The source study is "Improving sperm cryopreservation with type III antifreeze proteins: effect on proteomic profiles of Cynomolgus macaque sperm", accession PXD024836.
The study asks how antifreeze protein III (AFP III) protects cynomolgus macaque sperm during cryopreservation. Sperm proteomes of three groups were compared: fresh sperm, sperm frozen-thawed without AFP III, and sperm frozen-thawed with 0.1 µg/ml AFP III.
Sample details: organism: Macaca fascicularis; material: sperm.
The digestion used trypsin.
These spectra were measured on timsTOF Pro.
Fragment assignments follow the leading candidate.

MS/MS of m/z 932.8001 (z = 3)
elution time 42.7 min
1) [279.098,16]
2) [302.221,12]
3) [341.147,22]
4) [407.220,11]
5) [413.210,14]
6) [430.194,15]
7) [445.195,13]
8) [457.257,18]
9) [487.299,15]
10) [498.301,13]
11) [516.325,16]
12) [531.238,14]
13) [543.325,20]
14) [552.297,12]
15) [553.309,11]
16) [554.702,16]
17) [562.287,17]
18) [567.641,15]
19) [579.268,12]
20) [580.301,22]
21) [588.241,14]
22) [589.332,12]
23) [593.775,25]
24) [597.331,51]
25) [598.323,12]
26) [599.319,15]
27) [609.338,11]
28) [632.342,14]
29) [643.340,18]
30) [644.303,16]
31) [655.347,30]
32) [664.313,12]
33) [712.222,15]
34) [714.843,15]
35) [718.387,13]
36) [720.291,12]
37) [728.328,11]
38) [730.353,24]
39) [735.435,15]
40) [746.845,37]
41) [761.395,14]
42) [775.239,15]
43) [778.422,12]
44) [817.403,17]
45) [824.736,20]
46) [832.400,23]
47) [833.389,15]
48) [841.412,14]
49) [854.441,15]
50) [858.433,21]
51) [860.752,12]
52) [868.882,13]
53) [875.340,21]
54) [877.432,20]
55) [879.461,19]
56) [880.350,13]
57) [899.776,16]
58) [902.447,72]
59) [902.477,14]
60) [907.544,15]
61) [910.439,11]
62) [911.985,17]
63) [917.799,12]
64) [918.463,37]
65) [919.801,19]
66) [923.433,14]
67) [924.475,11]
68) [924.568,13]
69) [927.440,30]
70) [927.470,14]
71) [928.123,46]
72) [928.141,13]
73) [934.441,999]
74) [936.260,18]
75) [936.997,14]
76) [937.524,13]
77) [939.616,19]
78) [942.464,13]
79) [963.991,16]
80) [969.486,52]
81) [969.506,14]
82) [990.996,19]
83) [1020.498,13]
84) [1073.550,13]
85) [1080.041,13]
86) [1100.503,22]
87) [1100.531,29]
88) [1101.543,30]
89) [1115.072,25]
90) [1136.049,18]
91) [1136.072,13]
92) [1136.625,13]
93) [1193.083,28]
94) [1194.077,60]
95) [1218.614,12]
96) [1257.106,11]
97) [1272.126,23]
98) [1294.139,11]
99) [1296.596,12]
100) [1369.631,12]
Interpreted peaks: b6 = 597.331, y19 2+ = 1100.531, y21 2+ = 1193.083, b6-NH3 = 580.301, b8 = 817.403, y24 3+ = 899.776, y10 2+ = 599.319, b18-NH3 2+ = 969.506, y20 2+ = 1136.072, b13-H2O = 1369.631, y22 2+ = 1257.106, y16-NH3 2+ = 924.475
Interpretation: VLAQNAGYDPQETLVKVQAEHVESK[+43.0058]
Reliability: 0.25
Other possibilities: VLAQNAGYDPQETLVK[+43.0058]VQAEHVESK (0.15)
These differ only in where the modification sits.